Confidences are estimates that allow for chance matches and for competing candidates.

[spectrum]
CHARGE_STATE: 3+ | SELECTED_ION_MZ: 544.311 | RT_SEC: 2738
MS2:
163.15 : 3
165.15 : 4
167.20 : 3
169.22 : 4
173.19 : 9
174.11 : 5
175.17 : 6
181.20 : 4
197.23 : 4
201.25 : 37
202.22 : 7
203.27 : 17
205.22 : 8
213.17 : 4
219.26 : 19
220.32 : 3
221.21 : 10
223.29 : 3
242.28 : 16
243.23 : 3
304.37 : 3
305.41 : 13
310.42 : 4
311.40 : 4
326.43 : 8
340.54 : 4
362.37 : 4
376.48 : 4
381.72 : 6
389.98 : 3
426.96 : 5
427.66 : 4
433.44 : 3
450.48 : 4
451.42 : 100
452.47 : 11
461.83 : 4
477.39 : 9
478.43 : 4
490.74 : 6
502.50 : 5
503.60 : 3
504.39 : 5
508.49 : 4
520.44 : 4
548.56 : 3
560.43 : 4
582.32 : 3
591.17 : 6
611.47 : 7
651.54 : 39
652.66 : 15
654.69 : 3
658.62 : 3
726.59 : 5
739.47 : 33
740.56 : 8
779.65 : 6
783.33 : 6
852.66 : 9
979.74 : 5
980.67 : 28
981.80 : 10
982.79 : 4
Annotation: b1 at 362.37, y1-H2O at 433.44, y1 at 451.42, y1 13C at 452.47, b2 at 477.39, y6(2+) at 504.39, y2-H2O at 520.44, y3 at 651.54, y3 13C at 652.66, b4 at 739.47, b4 13C at 740.56, y4 at 779.65, b5 at 852.66, b6 at 980.67, b6 13C at 981.80
Candidates: {"(+304.21)-GDFDLQISK(+304.21)": 0.99}
Mods: an iTRAQ 8-plex tag on the N-terminus and an iTRAQ 8-plex tag on K9 | Molecular formula: C59[13C]14H119N17[15N]2O22 | Bond coverage: 7 of 8 | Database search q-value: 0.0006 | Neutral mass: 1629.911 Da | Residues whose order the peaks leave open: I7-S8

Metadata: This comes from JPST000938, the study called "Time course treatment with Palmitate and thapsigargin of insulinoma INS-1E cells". The sample comes from Rattus rattus. Recorded for this sample: material: INS-1E insulinoma cells; strain: INS-1E. Enzyme: trypsin. MS instrument: LTQ Orbitrap Velos | fragmentation: CID. Fragments were measured at unit resolution, so match them within 0.5 m/z.